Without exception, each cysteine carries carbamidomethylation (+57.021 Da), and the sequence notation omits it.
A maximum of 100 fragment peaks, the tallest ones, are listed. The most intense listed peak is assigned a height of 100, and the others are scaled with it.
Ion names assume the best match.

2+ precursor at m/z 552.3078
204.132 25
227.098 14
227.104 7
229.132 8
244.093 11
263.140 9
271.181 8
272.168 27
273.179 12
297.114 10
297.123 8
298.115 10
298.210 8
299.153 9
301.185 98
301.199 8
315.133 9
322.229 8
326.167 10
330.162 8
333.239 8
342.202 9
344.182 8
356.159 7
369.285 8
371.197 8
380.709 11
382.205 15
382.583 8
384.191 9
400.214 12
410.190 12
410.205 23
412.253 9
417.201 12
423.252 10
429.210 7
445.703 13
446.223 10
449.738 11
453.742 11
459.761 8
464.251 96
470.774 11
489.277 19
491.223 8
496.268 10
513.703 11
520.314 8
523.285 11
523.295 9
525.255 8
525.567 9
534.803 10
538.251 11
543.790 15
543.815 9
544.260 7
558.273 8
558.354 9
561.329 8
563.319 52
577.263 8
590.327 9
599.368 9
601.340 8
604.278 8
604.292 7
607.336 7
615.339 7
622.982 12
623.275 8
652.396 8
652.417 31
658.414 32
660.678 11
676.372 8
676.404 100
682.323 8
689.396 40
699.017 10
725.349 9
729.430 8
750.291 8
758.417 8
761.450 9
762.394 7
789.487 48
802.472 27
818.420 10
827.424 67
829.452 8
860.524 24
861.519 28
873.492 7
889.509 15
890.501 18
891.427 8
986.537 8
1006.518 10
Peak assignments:
y2+: 204.13
b2+: 244.09
b3-H2O+: 297.12
int. ALL: 298.21
y3+: 301.19
b3+: 315.13
b4-H2O+: 410.21
int. NALL: 412.25
y4+: 464.25
b5-H2O+: 523.29
precursor-NH3++: 543.79
y5+: 563.32
y6+: 676.40
y7+: 789.49
y8+: 860.52
ID: ENALLVYPGK (0.99)
Mods: none | Elemental formula: C51H82N12O15 | Theoretical neutral mass: 1102.6023 Da | Error: -1.1 ppm | Bonds covered: 7 of 9 | Protein: Aminopeptidase (NEF87_002582, A0ABY6HVA7) | Protein's organism: Candidatus Lokiarchaeum | Precursor neutral mass: 1102.601 Da | Stretches of unproven order: E1-N2, G9-K10

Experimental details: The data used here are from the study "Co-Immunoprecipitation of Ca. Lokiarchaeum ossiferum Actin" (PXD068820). This sample is of Candidatus Lokiarchaeum ossiferum origin. Mild formaldehyde crosslinking, detergent lysis, anti-Lokiactin or IgG magnetic-bead IP; on-bead LysC/trypsin digestion, C18 StageTips; nanoLC (Aurora C18, 60 min gradient) on timsTOF HT in DDA-PASEF mode; FragPipe label-free quantification. Digestion enzyme: trypsin. Acquisition was done on timsTOF HT.